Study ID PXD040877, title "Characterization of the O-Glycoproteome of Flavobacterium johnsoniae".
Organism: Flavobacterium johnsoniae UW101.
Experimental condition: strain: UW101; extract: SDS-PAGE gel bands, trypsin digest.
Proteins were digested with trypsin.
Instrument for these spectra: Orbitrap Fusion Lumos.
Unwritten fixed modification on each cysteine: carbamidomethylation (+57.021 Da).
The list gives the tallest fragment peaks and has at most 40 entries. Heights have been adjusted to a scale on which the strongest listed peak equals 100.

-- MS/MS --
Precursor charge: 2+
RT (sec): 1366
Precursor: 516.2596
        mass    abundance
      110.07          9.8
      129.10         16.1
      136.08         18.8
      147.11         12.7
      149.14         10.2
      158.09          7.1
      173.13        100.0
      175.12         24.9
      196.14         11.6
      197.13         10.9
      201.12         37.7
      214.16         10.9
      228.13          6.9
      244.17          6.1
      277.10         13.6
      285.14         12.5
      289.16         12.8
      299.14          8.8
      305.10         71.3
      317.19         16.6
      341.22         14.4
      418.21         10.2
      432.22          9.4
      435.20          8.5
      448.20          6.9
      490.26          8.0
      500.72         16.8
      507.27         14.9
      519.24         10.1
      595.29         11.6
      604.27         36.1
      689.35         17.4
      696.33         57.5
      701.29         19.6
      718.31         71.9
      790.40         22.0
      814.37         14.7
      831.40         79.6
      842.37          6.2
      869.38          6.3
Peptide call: SILNGEENR - high, 99%
Modified residues: none
Calculated monoisotopic mass: 1030.5043 Da
Intensity explained: 51%
Backbone bonds with an ion: 6 of 8
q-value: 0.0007
Protein's organism: Flavobacterium johnsoniae
Precursor neutral mass: 1030.505 Da
Marked peaks:
ion	m/z
a2	173.13
y7	831.40
y6	718.31
b2	201.12
y5	604.27
y1	175.12
y6-17	701.29
y7-17	814.37
int. ILN	341.22
y2	289.16
y3	418.21
y1-17	158.09
int. LN	228.13